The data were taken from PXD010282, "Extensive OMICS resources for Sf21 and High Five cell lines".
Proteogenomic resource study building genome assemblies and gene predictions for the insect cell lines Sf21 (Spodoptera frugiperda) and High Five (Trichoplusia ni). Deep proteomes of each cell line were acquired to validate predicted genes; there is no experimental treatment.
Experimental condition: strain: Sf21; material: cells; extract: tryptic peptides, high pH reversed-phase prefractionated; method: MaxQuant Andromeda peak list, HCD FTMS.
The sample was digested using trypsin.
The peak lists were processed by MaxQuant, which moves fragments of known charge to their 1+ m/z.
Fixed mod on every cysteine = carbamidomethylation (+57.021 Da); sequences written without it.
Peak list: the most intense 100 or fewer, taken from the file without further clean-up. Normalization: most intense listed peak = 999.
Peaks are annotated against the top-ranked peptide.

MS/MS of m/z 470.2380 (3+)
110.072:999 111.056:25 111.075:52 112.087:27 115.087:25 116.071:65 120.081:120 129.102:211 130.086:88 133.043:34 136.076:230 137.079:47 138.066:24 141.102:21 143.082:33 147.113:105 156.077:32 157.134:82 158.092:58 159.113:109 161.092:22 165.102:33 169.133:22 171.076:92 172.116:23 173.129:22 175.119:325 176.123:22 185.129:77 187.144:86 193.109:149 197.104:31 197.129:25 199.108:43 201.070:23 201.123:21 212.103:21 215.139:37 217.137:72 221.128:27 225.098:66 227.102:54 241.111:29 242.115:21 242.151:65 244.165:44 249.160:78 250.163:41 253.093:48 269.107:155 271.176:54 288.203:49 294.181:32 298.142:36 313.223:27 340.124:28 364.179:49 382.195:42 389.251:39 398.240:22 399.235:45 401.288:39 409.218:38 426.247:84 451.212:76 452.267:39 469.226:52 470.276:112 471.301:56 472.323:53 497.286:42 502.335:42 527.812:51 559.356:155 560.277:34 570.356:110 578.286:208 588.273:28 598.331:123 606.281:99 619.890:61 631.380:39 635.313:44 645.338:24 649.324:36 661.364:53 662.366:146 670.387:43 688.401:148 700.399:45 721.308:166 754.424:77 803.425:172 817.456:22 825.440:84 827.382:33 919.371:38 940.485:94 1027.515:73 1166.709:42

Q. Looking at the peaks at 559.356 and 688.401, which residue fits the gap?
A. A residue mass of 129.043, that of glutamate (E), matches the observed gap of 129.045.

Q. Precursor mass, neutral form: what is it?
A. (m/z − 1.00728) × 3 = 1407.692 Da.

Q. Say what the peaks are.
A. 175.119 = y1 +R; 288.203 = y2 +L; 401.288 = y3 +L; 472.323 = y4 +A; 559.356 = y5 +S; 688.401 = y6 +E; 803.425 = y7 +D; 940.485 = y8 +H; 1027.515 = y9 +S; 269.107 = b2 +HM; 382.195 = b3 +I; 606.281 = b5 +SH; 721.308 = b6 +D; 158.092 = y1-NH3; 271.176 = y2-NH3; 670.387 = y6-H2O; 364.179 = b3-H2O; 451.212 = b4-H2O; 588.273 = b5-H2O; 919.371 = b8-H2O; 241.111 = a2; 578.286 = a5; 157.134 = int(AL-CO); 173.129 = int(IS-CO); 185.129 = int(AL); 197.104 = int(SH-CO); 201.123 = int(IS); 225.098 = int(SH); 253.093 = int(HD); 340.124 = int(SHD); 469.226 = int(MISH); 110.072 = H immonium; 112.087 = R-NH3 immonium; 111.075 = H immonium M+1; 176.123 = y1 M+1

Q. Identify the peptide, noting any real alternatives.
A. HMISHDESALLR
Assignment confidence: secure

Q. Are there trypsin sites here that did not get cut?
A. No, none.

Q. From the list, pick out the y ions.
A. y1, y2, y3, y4, y5, y6, y7, y8 and y9.

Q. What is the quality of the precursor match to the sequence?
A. The calculated m/z equals 470.2382; accordingly, the error equals -0.5 ppm.

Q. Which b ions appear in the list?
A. b2, b3, b5 and b6.